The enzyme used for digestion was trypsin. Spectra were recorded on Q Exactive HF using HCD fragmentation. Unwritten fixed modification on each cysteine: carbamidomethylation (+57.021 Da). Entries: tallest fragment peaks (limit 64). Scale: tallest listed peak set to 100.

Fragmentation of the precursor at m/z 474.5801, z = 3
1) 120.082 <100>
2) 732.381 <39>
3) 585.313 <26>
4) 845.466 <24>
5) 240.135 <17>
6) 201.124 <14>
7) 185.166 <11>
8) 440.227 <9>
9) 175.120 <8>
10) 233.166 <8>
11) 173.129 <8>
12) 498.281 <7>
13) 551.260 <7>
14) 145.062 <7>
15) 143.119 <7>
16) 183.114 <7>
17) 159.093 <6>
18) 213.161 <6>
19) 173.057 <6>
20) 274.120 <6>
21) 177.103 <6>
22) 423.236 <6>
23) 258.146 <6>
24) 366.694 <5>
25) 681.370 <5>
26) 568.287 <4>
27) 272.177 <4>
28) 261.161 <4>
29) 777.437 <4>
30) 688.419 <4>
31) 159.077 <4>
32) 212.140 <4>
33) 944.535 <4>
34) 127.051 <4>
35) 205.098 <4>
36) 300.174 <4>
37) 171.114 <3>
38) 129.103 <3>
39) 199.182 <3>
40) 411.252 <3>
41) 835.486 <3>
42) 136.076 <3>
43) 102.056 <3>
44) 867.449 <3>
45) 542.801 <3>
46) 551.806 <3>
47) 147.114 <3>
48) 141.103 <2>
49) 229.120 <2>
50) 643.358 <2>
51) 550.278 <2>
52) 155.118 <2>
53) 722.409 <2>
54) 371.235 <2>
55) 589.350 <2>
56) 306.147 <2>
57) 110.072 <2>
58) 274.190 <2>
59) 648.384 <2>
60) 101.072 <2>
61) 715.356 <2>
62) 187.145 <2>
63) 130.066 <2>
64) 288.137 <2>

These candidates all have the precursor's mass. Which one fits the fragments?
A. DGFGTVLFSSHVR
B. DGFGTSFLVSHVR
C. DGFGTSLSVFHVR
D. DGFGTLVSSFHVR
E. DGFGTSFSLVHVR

The answer is DGFGTVLFSSHVR, option A.

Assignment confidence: 99%
Matched peaks:
120.082  immonium F
732.381  y6
585.313  y5
845.466  y7
240.135  int GTV-H2O
201.124  int TV
185.166  int VL-CO
175.120  y1
233.166  int LF-CO
173.129  int TV-CO
498.281  y4
145.062  a2
183.114  int TV-H2O
213.161  int VL
173.057  b2
177.103  int GF-CO
423.236  y7++
258.146  int GTV
366.694  y6++
568.287  y5-NH3
261.161  int LF
159.077  int GT
944.535  y8
205.098  int GF
411.252  y3
542.801  y10-H2O++
551.806  y10++
306.147  int FGT
110.072  immonium H
274.190  y2
715.356  y6-NH3
288.137  int FGT-H2O